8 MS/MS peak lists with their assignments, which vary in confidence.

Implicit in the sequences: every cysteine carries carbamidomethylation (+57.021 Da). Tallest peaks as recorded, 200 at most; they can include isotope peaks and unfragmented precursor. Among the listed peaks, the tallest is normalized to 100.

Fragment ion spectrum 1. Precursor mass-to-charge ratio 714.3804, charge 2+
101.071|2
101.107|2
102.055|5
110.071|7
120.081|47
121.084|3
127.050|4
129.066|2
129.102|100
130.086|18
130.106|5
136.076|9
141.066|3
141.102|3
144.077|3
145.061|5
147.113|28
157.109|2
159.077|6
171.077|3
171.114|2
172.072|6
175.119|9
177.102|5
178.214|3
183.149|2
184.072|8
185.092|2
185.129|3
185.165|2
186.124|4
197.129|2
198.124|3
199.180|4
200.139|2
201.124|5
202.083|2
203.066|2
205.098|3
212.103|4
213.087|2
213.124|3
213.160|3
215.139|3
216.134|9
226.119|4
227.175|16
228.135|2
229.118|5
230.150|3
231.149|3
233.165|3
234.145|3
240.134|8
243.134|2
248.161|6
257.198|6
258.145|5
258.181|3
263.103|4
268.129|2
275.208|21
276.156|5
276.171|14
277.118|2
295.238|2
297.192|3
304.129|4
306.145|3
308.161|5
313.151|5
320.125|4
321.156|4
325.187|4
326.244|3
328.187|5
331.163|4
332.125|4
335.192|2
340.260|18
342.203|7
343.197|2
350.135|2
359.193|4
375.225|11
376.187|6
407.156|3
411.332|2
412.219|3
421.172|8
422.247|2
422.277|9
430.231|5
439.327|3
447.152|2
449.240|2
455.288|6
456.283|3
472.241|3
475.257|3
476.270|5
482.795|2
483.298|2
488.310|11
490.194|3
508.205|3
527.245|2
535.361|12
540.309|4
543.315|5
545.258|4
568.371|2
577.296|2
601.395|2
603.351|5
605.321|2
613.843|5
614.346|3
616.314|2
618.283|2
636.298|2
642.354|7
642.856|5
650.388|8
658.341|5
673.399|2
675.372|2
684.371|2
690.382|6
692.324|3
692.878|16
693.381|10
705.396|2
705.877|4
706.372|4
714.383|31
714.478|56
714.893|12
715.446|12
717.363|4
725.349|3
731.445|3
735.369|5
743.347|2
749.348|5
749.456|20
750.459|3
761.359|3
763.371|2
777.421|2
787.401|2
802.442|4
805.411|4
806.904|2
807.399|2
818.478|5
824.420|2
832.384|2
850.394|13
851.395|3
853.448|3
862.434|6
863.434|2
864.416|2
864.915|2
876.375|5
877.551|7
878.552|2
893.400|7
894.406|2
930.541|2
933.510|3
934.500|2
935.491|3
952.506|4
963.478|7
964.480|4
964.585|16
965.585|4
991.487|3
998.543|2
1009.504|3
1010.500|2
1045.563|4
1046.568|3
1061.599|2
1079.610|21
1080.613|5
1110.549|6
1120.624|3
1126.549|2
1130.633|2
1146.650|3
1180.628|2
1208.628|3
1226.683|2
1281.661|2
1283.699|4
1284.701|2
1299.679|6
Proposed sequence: [Acetyl]-TGFDSKVDIFKK picked at isotope +1 [99%]
Peak identities: 129.102: y1-18, 120.081: F immonium, 147.113: y1, 275.208: y2, 1079.610: y9, 749.456: y6, 130.086: y1-17, 964.585: y8, 535.361: y4, 422.277: y3, 650.388: y5, 877.551: y7, 642.354: y11^2+, 376.187: int(DIF), 257.198: y2-18, 1080.613: y9 isotope, 613.843: y10^2+, 642.856: y11^2+ isotope, 430.231: int(DSKV), 130.106: y1-18 isotope, 328.187: int(VDI), 313.151: int(DSK-18), 540.309: y9^2+, 320.125: int(GFD), 965.585: y8 isotope, 331.163: int(DSK), 332.125: int(FDS-18), 1283.699: y11, 750.459: y6 isotope, 731.445: y6-18, 456.283: int(KVDI), 475.257: int(VDIF), 614.346: y10^2+ isotope, 121.084: F immonium isotope, 258.181: y2-17, 407.156: int(GFDS), 343.197: int(KVD), 101.107: K immonium, 1226.683: y10, 482.795: y8^2+, 878.552: y7 isotope, 1061.599: y9-18, 1284.701: y11 isotope, 483.298: y8^2+ isotope, 350.135: int(FDS)

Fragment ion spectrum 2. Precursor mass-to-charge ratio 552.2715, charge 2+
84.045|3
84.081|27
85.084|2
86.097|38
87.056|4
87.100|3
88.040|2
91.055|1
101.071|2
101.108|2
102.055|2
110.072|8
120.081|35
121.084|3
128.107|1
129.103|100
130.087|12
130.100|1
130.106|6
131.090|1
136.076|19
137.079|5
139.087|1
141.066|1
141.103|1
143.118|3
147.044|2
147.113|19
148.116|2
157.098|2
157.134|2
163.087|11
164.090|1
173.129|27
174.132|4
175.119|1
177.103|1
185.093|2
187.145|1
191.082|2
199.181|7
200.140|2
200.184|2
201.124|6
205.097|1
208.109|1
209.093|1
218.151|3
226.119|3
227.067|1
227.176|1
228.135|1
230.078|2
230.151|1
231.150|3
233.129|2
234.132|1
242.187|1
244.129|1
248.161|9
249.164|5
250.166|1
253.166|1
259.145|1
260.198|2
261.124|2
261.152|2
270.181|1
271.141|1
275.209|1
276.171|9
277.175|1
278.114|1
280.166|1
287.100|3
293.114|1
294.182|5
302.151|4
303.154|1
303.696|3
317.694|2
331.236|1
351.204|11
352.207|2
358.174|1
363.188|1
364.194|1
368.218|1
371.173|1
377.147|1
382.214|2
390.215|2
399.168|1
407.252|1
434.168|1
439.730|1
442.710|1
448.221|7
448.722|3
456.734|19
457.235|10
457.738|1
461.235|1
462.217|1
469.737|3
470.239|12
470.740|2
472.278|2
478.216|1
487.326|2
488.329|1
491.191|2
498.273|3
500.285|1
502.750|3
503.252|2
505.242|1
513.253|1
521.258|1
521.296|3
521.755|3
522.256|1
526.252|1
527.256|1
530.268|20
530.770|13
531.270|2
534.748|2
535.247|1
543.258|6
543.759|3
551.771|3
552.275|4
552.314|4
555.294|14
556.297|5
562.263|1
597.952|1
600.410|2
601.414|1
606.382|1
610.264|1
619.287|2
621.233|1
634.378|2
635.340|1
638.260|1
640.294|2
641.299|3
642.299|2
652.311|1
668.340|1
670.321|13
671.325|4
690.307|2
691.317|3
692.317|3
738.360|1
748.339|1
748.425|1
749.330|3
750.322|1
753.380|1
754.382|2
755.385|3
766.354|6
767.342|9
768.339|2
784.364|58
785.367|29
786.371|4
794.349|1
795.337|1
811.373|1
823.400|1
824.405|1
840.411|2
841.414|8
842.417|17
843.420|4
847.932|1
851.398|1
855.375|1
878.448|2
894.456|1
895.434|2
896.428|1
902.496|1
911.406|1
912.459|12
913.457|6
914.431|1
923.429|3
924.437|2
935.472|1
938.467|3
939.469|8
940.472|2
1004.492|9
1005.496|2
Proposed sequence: [Acetyl]-FKNDGFGFK picked at isotope +2 [90%]
Peak identities: 129.103: y1-18, 784.364: y7, 120.081: F immonium, 785.367: y7 isotope, 84.081: K-17 immonium, 147.113: y1, 456.734: y8^2+, 555.294: y5, 670.321: y6, 912.459: y8, 130.087: y1-17, 351.204: y3, 457.235: y8^2+ isotope, 276.171: y2-18, 767.342: y7-17, 448.221: y8-17^2+, 130.106: y1-18 isotope, 913.457: y8 isotope, 766.354: y7-18, 294.182: y2, 556.297: y5 isotope, 671.325: y6 isotope, 786.371: y7 2nd isotope, 87.056: N immonium, 121.084: F immonium isotope, 498.273: y4, 287.100: int(NDG), 448.722: y8-17^2+ isotope, 895.434: y8-17, 768.339: y7-17 isotope, 352.207: y3 isotope, 85.084: K-17 immonium isotope, 101.108: K immonium, 88.040: D immonium, 148.116: y1 isotope, 277.175: y2-18 isotope, 434.168: int(NDGF), 358.174: int(KND), 131.090: y1-17 isotope, 457.738: y8^2+ 2nd isotope, 894.456: y8-18, 478.216: b8^2+, 377.147: int(DGFG), 652.311: y6-18, 896.428: y8-17 isotope

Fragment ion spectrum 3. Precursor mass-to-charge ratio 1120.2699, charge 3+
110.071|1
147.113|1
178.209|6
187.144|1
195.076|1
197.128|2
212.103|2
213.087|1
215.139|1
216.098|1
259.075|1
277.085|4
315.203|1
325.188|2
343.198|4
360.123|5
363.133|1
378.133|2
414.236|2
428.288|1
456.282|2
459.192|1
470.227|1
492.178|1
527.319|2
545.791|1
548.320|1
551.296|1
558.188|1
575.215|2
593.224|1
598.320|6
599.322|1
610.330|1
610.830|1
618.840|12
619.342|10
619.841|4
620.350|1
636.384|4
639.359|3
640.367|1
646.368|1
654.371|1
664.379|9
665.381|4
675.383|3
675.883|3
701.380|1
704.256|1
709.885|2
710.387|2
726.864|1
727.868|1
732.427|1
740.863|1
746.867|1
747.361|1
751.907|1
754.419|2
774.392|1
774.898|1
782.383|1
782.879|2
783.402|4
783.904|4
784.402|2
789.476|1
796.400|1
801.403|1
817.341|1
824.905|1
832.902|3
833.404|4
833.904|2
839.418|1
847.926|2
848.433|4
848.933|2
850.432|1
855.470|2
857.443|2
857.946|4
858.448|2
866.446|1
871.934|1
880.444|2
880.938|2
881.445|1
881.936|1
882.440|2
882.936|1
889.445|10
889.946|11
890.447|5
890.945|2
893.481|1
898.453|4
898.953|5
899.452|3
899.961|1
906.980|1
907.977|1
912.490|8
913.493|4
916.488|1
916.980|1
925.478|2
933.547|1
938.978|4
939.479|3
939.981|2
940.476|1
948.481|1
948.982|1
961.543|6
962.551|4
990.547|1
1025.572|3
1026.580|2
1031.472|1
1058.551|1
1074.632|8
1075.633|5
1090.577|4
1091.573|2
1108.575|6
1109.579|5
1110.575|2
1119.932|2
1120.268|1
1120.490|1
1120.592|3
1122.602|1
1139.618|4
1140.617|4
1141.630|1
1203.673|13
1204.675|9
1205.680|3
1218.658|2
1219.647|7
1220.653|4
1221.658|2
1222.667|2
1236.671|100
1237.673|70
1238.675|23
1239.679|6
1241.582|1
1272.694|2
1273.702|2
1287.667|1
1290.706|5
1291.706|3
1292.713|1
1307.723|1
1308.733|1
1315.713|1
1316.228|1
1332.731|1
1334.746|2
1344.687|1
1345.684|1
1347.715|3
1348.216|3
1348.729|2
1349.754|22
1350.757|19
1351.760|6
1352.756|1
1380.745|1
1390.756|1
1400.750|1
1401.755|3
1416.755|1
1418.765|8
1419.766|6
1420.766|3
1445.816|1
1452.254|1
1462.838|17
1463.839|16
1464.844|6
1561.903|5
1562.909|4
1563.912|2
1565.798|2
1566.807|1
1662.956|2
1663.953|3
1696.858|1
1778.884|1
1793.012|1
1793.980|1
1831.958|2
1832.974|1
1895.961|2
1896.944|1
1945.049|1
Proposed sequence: ITAGIAHPSILESQM[Oxidation]ETVIIPNLGTRPPQEK picked at isotope +2 [99%]
Peak identities: 1236.671: y11, 1237.673: y11 isotope, 1238.675: y11 2nd isotope, 1349.754: y12, 1350.757: y12 isotope, 1462.838: y13, 1463.839: y13 isotope, 1203.673: b12, 618.840: y11^2+, 889.946: b17-18^2+ isotope, 619.342: y11^2+ isotope, 889.445: b17-18^2+, 1204.675: b12 isotope, 664.379: b7, 912.490: y8, 1418.765: b14, 1074.632: b11, 1219.647: y11-17, 1351.760: y12 2nd isotope, 961.543: b10, 598.320: y5, 1464.844: y13 2nd isotope, 1419.766: b14 isotope, 1239.679: y11 3rd isotope, 890.447: b17-18^2+ 2nd isotope, 1075.633: b11 isotope, 1561.903: y14, 898.953: b17^2+ isotope, 360.123: int(M[Oxidation]ET-18), 1290.706: b13, 1562.909: y14 isotope, 1139.618: y10, 913.493: y8 isotope, 783.904: b15^2+ isotope, 277.085: int(M[Oxidation]E), 636.384: a7, 783.402: b15^2+, 619.841: y11^2+ 2nd isotope, 898.453: b17^2+, 848.433: b16^2+ isotope, 938.978: b18-18^2+, 665.381: b7 isotope, 1220.653: y11-17 isotope, 962.551: b10 isotope, 343.198: b4, 1140.617: y10 isotope, 1025.572: y9, 1291.706: b13 isotope, 675.383: y12^2+, 1205.680: b12 2nd isotope, 1663.953: y15 isotope, 639.359: int(PNLGTR), 939.479: b18-18^2+ isotope, 1420.766: b14 2nd isotope, 899.452: b17^2+ 2nd isotope, 1401.755: b14-18 isotope, 675.883: y12^2+ isotope, 939.981: b18-18^2+ 2nd isotope, 784.402: b15^2+ 2nd isotope, 1218.658: y11-18, 848.933: b16^2+ 2nd isotope, 1273.702: b13-18 isotope, 1221.658: y11-17 2nd isotope, 212.103: int(PN), 378.133: int(M[Oxidation]ET), 709.885: b14^2+, 1272.694: b13-18, 847.926: b16^2+, 1563.912: y14 2nd isotope, 890.945: b17-18^2+ 3rd isotope, 325.188: b4-18, 1662.956: y15, 456.282: b5, 710.387: b14^2+ isotope, 1565.798: b15, 1222.667: y11-17 3rd isotope, 197.128: b2-18, 527.319: b6, 855.470: y7, 754.419: y6, 1026.580: y9 isotope, 774.898: b15-17^2+, 187.144: a2, 1390.756: a14, 259.075: int(M[Oxidation]E-18), 1292.713: b13 2nd isotope, 599.322: y5 isotope, 428.288: a5, 1400.750: b14-18, 1566.807: b15 isotope, 933.547: a10, 610.830: y11-17^2+ isotope, 315.203: a4, 1141.630: y10 2nd isotope, 110.071: H immonium, 492.178: int(ESQM[Oxidation]), 215.139: b2, 620.350: y11^2+ 3rd isotope, 640.367: int(PNLGTR) isotope, 610.330: y11-17^2+, 1332.731: y12-17, 940.476: b18-18^2+ 3rd isotope, 839.418: b16-17^2+, 899.961: b17^2+ 3rd isotope, 1445.816: y13-17, 646.368: b7-18, 216.098: int(SQ), 1352.756: y12 3rd isotope, 363.133: int(SQM[Oxidation]), 774.392: b15-18^2+, 147.113: y1

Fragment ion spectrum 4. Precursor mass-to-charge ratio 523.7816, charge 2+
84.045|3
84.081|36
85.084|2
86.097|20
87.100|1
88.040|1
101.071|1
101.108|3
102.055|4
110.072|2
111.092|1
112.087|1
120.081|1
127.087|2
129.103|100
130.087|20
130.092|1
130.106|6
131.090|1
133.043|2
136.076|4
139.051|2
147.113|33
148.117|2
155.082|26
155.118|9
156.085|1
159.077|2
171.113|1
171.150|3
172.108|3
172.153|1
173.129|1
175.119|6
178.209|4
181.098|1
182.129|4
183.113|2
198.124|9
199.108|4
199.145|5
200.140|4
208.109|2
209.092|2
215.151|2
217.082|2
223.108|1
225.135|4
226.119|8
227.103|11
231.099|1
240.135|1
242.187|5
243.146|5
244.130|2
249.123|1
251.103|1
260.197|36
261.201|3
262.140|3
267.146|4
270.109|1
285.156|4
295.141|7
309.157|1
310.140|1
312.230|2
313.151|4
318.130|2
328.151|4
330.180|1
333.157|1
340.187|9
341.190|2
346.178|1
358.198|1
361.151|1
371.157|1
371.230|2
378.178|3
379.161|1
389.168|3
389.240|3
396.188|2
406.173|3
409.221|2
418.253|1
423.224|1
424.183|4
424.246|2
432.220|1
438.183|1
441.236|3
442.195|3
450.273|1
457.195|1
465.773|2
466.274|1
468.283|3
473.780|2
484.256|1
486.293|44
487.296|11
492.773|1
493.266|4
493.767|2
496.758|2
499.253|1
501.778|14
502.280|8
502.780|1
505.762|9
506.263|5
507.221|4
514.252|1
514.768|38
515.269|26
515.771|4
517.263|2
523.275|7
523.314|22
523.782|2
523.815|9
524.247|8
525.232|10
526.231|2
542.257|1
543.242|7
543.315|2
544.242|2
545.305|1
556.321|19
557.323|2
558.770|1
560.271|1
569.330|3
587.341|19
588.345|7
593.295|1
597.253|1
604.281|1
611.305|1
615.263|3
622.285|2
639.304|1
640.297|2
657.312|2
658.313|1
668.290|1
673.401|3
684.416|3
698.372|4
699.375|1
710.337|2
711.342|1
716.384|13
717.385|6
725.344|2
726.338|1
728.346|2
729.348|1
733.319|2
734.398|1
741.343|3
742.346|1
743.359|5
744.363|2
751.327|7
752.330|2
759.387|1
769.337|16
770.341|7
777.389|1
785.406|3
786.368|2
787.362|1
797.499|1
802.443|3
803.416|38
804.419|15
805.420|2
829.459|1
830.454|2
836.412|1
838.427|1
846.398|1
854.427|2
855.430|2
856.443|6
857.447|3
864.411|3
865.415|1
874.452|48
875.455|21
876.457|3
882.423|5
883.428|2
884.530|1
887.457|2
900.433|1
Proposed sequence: not identified

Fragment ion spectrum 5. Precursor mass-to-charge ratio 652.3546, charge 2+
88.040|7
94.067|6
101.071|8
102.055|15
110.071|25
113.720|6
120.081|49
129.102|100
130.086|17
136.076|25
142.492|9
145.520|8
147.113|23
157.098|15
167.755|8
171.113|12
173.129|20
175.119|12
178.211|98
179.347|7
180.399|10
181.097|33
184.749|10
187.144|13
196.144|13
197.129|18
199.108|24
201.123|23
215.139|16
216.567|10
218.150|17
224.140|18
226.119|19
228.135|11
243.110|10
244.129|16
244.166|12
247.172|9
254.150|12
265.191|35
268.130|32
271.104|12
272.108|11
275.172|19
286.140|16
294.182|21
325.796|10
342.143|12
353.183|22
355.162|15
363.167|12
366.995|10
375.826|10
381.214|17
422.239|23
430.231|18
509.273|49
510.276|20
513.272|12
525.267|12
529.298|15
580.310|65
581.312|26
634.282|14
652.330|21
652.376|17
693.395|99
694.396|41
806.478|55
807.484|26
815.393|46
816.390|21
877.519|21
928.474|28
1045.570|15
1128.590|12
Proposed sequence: [Acetyl]-NNARLIFNATK [90%]
Peak identities: 129.102: y1-18, 693.395: y6, 580.310: y5, 806.478: y7, 120.081: F immonium, 694.396: y6 isotope, 807.484: y7 isotope, 581.312: y5 isotope, 147.113: y1, 130.086: y1-17, 342.143: b3, 271.104: b2, 243.110: a2

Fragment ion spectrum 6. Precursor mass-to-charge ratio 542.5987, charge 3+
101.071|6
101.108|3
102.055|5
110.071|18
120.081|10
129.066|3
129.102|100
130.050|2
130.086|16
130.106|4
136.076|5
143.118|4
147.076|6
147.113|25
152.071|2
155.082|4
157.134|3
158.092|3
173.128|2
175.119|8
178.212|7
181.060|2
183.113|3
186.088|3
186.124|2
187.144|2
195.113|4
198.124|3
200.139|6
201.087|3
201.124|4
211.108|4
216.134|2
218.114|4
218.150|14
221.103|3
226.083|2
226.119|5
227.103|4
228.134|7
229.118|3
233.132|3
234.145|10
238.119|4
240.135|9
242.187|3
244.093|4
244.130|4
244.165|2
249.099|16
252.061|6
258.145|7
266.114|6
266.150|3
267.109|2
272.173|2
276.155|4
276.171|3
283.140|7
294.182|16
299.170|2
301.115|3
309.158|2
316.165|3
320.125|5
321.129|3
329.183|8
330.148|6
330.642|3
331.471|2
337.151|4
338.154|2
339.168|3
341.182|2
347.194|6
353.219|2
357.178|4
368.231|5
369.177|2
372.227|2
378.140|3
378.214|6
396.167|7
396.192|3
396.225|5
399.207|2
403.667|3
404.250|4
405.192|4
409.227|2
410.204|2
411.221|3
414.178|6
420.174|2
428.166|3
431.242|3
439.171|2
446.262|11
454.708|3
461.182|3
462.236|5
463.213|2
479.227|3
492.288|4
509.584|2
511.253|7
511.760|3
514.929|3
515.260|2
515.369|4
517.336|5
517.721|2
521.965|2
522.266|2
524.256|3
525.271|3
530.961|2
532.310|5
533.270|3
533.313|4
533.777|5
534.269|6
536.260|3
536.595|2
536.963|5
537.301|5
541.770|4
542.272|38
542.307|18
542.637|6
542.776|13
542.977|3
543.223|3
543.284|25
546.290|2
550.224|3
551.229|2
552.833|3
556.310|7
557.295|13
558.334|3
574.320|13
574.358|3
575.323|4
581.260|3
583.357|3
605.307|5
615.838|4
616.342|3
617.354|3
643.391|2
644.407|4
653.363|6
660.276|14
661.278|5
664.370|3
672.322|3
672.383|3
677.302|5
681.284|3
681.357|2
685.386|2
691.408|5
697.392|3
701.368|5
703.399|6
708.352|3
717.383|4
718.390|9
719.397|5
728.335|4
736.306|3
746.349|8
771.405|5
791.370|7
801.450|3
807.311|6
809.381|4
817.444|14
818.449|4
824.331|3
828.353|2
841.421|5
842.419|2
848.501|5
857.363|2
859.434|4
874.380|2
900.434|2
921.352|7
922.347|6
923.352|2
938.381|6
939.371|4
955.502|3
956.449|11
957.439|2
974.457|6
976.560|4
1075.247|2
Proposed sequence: unidentified

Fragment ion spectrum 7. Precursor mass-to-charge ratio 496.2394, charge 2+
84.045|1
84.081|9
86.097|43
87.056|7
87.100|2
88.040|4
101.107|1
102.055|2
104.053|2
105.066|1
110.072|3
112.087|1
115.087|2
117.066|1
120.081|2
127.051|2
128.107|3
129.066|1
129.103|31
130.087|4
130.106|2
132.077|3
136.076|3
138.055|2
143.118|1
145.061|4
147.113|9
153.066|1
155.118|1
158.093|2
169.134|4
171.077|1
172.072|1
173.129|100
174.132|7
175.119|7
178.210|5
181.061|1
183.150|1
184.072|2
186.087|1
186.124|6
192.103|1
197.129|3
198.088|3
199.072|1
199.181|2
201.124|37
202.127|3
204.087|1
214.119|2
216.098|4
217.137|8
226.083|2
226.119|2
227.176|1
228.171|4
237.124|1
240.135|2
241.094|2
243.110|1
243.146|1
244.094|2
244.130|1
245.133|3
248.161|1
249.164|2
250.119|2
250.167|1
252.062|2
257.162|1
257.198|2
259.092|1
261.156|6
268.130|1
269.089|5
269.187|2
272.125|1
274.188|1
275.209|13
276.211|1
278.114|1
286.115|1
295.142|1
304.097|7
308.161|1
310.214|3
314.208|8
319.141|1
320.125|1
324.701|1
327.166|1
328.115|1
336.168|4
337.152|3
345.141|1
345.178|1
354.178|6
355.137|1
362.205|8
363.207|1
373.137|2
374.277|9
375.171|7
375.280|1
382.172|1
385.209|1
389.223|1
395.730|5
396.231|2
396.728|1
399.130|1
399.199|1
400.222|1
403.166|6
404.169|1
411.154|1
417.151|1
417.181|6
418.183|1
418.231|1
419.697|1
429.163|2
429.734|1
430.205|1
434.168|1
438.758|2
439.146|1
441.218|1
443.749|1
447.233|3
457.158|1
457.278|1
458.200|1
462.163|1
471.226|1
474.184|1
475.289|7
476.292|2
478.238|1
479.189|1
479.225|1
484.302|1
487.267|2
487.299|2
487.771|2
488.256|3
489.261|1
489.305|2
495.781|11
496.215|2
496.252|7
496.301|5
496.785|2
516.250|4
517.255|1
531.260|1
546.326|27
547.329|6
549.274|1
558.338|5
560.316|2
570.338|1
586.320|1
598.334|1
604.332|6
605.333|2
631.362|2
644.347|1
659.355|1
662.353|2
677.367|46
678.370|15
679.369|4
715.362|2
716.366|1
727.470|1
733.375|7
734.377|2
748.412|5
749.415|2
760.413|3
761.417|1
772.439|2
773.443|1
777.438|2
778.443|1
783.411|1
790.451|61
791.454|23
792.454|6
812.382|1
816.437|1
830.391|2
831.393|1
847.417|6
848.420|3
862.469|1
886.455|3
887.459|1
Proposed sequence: [Acetyl]-TNEELTNK picked at isotope +1 [90%]
Peak identities: 86.097: L/I immonium, 129.103: y1-18, 147.113: y1, 84.081: K-17 immonium, 362.205: y3, 87.056: N immonium, 733.375: y6, 475.289: y4, 261.156: y2, 847.417: y7, 604.332: y5, 130.087: y1-17, 848.420: y7 isotope, 830.391: y7-17, 102.055: E immonium, 734.377: y6 isotope, 715.362: y6-18, 130.106: y1-18 isotope, 605.333: y5 isotope, 476.292: y4 isotope, 87.100: L/I immonium isotope, 586.320: y5-18, 101.107: K immonium, 84.045: E-18 immonium, 345.178: y3-17, 244.130: y2-17, 363.207: y3 isotope, 457.278: y4-18, 831.393: y7-17 isotope, 243.146: y2-18, 716.366: y6-18 isotope

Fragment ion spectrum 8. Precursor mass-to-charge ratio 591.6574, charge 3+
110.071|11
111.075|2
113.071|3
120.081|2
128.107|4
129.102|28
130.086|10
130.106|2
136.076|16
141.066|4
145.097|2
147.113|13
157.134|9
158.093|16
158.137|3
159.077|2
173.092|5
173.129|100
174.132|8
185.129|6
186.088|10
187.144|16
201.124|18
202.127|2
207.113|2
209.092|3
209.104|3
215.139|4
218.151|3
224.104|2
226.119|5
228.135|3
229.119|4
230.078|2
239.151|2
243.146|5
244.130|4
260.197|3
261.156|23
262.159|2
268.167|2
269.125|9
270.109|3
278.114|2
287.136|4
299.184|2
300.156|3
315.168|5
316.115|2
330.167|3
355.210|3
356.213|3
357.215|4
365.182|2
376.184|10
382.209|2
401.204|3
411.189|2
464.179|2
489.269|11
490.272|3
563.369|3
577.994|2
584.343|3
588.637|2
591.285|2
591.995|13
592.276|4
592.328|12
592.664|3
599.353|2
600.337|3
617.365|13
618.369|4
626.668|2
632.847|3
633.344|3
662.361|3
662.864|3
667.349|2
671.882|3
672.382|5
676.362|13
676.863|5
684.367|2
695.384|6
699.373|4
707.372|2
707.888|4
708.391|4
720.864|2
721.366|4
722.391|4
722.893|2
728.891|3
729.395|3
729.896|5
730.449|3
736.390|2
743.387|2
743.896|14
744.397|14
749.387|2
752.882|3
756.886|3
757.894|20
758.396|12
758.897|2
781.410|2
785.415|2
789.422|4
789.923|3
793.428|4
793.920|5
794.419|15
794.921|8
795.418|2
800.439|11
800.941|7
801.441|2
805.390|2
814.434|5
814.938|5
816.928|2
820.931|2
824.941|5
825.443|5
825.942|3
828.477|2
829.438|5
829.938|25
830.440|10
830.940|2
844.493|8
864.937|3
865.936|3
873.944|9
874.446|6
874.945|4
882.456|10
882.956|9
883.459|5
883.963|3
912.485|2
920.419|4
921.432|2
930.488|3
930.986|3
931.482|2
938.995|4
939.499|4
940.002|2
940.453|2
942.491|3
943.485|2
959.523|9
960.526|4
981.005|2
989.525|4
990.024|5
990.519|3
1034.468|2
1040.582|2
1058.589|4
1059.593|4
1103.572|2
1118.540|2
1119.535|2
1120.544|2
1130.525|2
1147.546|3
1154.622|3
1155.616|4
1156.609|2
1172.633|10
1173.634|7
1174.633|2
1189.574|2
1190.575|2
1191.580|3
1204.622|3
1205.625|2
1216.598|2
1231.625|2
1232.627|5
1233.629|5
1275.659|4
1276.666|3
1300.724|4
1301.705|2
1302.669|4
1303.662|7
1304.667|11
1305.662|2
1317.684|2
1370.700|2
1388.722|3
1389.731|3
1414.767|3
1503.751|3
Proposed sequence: unknown

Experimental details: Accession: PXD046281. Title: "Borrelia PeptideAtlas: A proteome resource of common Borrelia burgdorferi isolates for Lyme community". Species sampled: Borreliella burgdorferi. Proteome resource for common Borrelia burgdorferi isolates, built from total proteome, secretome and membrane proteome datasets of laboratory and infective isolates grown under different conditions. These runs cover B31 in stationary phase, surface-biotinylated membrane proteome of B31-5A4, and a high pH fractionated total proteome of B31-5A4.